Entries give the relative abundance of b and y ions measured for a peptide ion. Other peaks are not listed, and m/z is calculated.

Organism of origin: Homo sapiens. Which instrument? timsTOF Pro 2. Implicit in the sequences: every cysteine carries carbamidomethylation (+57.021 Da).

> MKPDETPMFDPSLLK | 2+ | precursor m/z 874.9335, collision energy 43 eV
- 1489.724; 0.15 y13
- 1489.670; 0.16 b13
- 1392.672; 0.13 y12
- 1376.586; 0.08 b12
- 1277.645; 0.12 y11
- 1192.501; 0.25 b10
- 1148.602; 0.37 y10
- 1077.474; 0.12 b9
- 1047.554; 0.43 y9
- 950.502; 0.17 y8
- 819.461; 0.31 y7
- 799.365; 0.14 b7
- 702.313; 0.12 b6
- 672.393; 0.15 y6
- 601.265; 0.16 b5
- 557.366; 1.00 y5
- 472.222; 0.20 b4
- 460.313; 0.32 y4
- 373.281; 0.17 y3
- 357.195; 0.77 b3
- 260.197; 0.12 y2
- 260.143; 0.25 b2

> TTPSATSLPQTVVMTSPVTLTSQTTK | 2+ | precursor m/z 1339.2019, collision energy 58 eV
- 1602.804; 0.20 b16
- 1515.772; 0.31 b15
- 1493.788; 0.15 y14
- 1414.725; 0.36 b14
- 1394.720; 0.43 y13
- 1283.684; 0.18 b13
- 1263.679; 0.29 y12
- 1184.616; 0.42 b12
- 1162.631; 0.36 y11
- 1085.547; 0.13 b11
- 1075.599; 0.30 y10
- 984.500; 0.20 b10
- 879.478; 0.41 y8
- 856.441; 0.47 b9
- 778.430; 0.36 y7
- 759.388; 1.00 b8
- 665.346; 0.21 y6
- 646.304; 0.36 b7
- 564.299; 0.36 y5
- 559.272; 0.31 b6
- 458.225; 0.11 b5

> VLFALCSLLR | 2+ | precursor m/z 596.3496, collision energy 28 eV
- 1092.623; 0.42 y9
- 979.539; 0.52 y8
- 904.496; 0.38 b8
- 832.471; 1.00 y7
- 761.434; 0.52 y6
- 704.380; 0.51 b6
- 648.350; 0.55 y5
- 544.349; 0.53 b5
- 488.319; 0.38 y4
- 431.265; 0.31 b4
- 360.228; 0.29 b3

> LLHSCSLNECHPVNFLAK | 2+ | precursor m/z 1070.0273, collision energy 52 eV
- 1214.529; 0.71 b10
- 1085.556; 0.37 y9
- 925.525; 0.51 y8
- 925.456; 0.40 b8
- 788.466; 0.39 y7
- 611.297; 0.58 b5
- 592.345; 0.39 y5
- 478.302; 0.59 y4
- 451.266; 0.64 b4
- 364.234; 1.00 b3

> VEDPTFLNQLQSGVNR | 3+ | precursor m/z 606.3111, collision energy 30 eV
- 1044.500; 0.69 b9
- 1015.528; 0.08 y9
- 916.441; 0.52 b8
- 802.398; 0.44 b7
- 773.426; 0.59 y7
- 689.314; 1.00 b6
- 660.342; 0.88 y6
- 532.284; 0.46 y5
- 445.252; 0.70 y4

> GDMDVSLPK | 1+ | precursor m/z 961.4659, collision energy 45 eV
- 904.444; 0.63 y8
- 815.360; 0.07 b8
- 789.417; 0.41 y7
- 718.308; 0.59 b7
- 658.377; 0.27 y6
- 605.224; 0.16 b6
- 444.282; 0.62 y4
- 419.123; 1.00 b4
- 357.250; 0.47 y3

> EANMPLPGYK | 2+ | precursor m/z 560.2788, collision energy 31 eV
- 990.508; 0.16 y9
- 919.471; 0.10 y8
- 674.387; 1.00 y6
- 577.334; 0.29 y5
- 464.250; 0.17 y4
- 315.130; 0.19 b3
- 310.176; 0.13 y2

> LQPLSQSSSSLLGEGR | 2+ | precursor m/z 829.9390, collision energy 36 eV
- 1417.728; 0.42 y14
- 1320.675; 0.40 y13
- 1120.559; 0.41 y11
- 905.469; 1.00 y9
- 754.409; 0.25 b7
- 667.377; 0.09 b6
- 539.319; 0.50 b5
- 339.203; 0.32 b3
- 242.150; 0.71 b2

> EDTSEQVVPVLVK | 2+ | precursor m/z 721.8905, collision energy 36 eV
- 1197.600; 0.08 b11
- 1097.656; 0.44 y10
- 1010.624; 0.47 y9
- 985.447; 0.22 b9
- 881.582; 0.21 y8
- 789.326; 0.24 b7
- 753.523; 1.00 y7
- 690.258; 0.30 b6
- 654.455; 0.40 y6
- 562.199; 0.14 b5
- 555.386; 0.32 y5
- 433.157; 0.25 b4
- 359.265; 0.60 y3

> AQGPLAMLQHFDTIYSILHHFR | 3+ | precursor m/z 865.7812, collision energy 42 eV
- 1548.796; 0.19 y12
- 1286.700; 0.82 y10
- 1198.620; 1.00 y20++
- 1185.653; 0.72 y9
- 1170.109; 0.49 y19++
- 1121.583; 0.47 y18++
- 1072.569; 0.41 y8
- 1065.041; 0.39 y17++
- 1029.523; 0.47 y16++
- 964.002; 0.53 y15++
- 910.482; 0.71 b9
- 909.505; 0.39 y7
- 907.460; 0.80 y14++
- 843.919; 0.42 b15++
- 843.431; 0.96 y13++
- 822.473; 0.48 y6
- 782.423; 0.59 b8
- 774.902; 0.82 y12++
- 709.389; 0.54 y5
- 701.367; 0.28 y11++
- 655.322; 0.39 b12++
- 643.854; 0.56 y10++
- 596.305; 0.25 y4
- 593.330; 0.29 y9++
- 538.298; 0.59 b6
- 467.261; 0.48 b5
- 459.246; 0.70 y3
- 355.198; 0.52 y5++
- 322.187; 0.67 y2
- 257.124; 0.63 b3

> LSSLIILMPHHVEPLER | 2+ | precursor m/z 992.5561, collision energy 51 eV
- 1470.814; 0.31 b13
- 1470.789; 0.24 y12
- 1357.704; 0.09 y11
- 1244.620; 0.19 y10
- 1113.580; 1.00 y9
- 1105.644; 0.31 b10
- 1016.527; 0.22 y8
- 879.468; 0.53 y7
- 871.532; 0.15 b8
- 742.409; 0.37 y6
- 740.492; 0.36 b7
- 643.341; 0.34 y5
- 627.408; 0.42 b6
- 514.324; 0.97 b5
- 514.298; 0.52 y4
- 417.246; 0.26 y3
- 401.239; 0.62 b4
- 288.155; 0.34 b3

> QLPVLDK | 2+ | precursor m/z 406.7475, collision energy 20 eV
- 666.382; 0.36 b6
- 571.345; 1.00 y5
- 438.271; 0.74 b4
- 375.224; 0.14 y3
- 262.140; 0.62 y2
- 242.150; 0.21 b2

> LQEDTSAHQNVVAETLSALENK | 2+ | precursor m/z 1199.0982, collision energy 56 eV
- 1522.713; 0.49 b14
- 1223.565; 0.50 b11
- 1075.563; 0.37 y10
- 1010.454; 0.43 b9
- 882.395; 0.38 b8
- 745.336; 0.84 b7
- 661.352; 0.63 y6
- 574.320; 0.58 y5
- 503.282; 0.82 y4
- 390.198; 1.00 y3

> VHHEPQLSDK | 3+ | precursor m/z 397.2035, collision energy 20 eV
- 953.469; 0.31 y8
- 841.432; 0.29 b7
- 816.410; 0.49 y7
- 728.347; 0.50 b6
- 687.367; 0.42 y6
- 600.289; 0.32 b5
- 590.314; 1.00 y5
- 545.767; 0.63 y9++
- 522.249; 0.75 b9++
- 503.236; 0.39 b4
- 477.238; 0.40 y8++
- 464.735; 0.58 b8++
- 462.256; 0.74 y4
- 421.219; 0.64 b7++
- 374.194; 0.38 b3
- 364.677; 0.66 b6++
- 349.172; 0.69 y3
- 344.187; 0.78 y6++
- 300.648; 0.64 b5++
- 262.140; 0.40 y2
- 252.122; 0.59 b4++
- 237.135; 0.58 b2